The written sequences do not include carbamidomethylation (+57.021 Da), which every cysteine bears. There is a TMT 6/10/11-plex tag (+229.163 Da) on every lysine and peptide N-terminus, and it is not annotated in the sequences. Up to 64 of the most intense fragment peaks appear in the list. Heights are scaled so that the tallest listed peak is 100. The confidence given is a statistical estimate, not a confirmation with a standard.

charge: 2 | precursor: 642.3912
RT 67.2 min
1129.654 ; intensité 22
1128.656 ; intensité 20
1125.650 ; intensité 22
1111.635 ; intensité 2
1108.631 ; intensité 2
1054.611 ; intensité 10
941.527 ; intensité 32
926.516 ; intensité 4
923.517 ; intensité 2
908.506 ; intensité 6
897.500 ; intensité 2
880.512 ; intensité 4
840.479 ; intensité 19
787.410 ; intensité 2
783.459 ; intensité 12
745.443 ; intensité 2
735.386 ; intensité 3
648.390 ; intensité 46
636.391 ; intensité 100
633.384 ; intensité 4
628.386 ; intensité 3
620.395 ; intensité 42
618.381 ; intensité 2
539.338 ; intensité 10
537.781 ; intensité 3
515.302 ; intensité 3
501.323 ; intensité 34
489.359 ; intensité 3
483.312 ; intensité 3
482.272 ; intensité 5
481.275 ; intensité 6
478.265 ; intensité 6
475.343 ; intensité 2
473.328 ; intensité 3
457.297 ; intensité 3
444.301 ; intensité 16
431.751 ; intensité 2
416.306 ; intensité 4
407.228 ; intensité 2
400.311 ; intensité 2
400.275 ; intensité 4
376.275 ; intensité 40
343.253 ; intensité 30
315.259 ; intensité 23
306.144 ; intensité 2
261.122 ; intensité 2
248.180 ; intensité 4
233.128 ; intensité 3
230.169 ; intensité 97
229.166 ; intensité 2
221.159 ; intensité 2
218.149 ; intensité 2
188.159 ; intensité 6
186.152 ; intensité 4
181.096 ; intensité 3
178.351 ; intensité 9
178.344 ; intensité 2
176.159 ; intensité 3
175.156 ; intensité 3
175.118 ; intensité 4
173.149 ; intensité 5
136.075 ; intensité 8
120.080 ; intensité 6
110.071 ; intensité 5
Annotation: 376.275 [y1 +K], 539.338 [y2 +Y], 636.391 [y3 +P], 783.459 [y4 +F], 840.479 [y5 +G], 941.527 [y6 +T], 343.253 [b1 +L], 444.301 [b2 +T], 501.323 [b3 +G], 648.390 [b4 +F], 745.443 [b5 +P], 908.506 [b6 +Y], 618.381 [y3-H2O], 923.517 [y6-H2O], 483.312 [b3-H2O], 315.259 [a1], 416.306 [a2], 473.328 [a3], 620.395 [a4], 880.512 [a6], 633.384 [precursor-H2O++], 233.128 [int. PY-CO], 261.122 [int. PY], 306.144 [int. TGF], 120.080 [F immonium], 136.075 [Y immonium], 230.169 [intact tag]
Best candidate: LTGFPYK
Conf.: confident, 99%
Theoretical neutral mass: 1282.7691 Da | Cleavages seen: 6 of 6 | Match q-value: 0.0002 | Species: Homo sapiens | Neutral mass: 1282.768 Da | Residues whose order the peaks leave open: none

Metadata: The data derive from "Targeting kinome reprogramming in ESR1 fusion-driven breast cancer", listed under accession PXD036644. The study covers Homo sapiens and Mus musculus. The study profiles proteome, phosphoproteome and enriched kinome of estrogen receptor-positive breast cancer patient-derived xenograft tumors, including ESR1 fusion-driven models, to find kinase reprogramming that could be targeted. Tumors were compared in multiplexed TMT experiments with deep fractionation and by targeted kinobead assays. Conditions of this sample: material: patient-derived xenograft tumor; clinical group: ER-positive breast cancer; fraction: 04. Digestion was done with trypsin. Note that the data were acquired on LTQ Orbitrap with HCD fragmentation.